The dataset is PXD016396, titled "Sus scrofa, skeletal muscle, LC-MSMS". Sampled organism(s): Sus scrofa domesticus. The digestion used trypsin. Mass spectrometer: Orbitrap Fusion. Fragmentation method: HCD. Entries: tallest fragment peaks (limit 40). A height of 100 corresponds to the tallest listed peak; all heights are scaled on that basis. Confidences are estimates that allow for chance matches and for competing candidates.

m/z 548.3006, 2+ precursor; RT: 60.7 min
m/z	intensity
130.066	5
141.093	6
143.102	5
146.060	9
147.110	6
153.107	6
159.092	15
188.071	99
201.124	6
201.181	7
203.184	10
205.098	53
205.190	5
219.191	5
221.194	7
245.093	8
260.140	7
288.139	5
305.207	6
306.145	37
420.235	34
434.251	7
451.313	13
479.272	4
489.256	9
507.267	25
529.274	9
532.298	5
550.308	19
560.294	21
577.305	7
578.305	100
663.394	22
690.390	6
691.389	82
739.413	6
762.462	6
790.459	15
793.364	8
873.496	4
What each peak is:
205.098: y1
306.145: y2
420.235: b1
507.267: b2
578.305: b3
691.389: b4
790.459: b5
288.139: y2-H2O
489.256: b2-H2O
560.294: b3-H2O
873.496: b6-H2O
479.272: a2
550.308: a3
663.394: a4
762.462: a5
201.124: internal VT
159.092: immonium W
Possible peptides:
* [iTRAQ8plex]-DSALVTW [0.99]
Mods: an iTRAQ 8-plex tag on the N-terminus
Chemical formula: C43[13C]7H78N11[15N]O15
Calculated mass: 1094.5915 Da
Precursor error: -4.4 ppm
Backbone bonds with an ion: 6 of 6
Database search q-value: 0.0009
Precursor neutral mass: 1094.587 Da
Termini: one end was not made by the enzyme